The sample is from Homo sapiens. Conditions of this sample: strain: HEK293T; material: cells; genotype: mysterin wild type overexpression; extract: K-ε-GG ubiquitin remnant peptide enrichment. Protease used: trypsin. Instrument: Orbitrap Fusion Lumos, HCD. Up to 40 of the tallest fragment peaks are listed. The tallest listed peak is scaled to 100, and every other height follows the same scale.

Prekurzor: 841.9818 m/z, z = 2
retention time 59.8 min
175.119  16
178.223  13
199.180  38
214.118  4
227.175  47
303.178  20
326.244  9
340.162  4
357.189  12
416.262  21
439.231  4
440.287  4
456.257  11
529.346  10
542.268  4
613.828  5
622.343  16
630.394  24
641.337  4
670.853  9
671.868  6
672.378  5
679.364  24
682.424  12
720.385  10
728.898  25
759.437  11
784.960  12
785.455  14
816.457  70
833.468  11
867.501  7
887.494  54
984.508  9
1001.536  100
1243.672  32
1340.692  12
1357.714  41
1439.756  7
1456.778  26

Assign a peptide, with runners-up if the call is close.
LIVNK[GG]NAGETLLQR
Estimated probability: 0.99

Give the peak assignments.
y1 = 175.119, y2 = 303.178, y3 = 416.262, y4 = 529.346, y5 = 630.394, y6 = 759.437, y7 = 816.457, y8 = 887.494, y9 = 1001.536, y10 = 1243.672, y10++ = 622.343, y11 = 1357.714, y11++ = 679.364, y12 = 1456.778, y12++ = 728.898, b2 = 227.175, b3 = 326.244, b4 = 440.287, b5 = 682.424, b7 = 867.501, y9-NH3 = 984.508, y10-NH3++ = 613.828, y11-NH3 = 1340.692, y11-NH3++ = 670.853, y12-NH3 = 1439.756, y12-NH3++ = 720.385, a2 = 199.180, p-NH3++ = 833.468, int(VN) = 214.118, int(NK[GG]) = 357.189, int(VNK[GG]) = 456.257, int(NK[GG]NA) = 542.268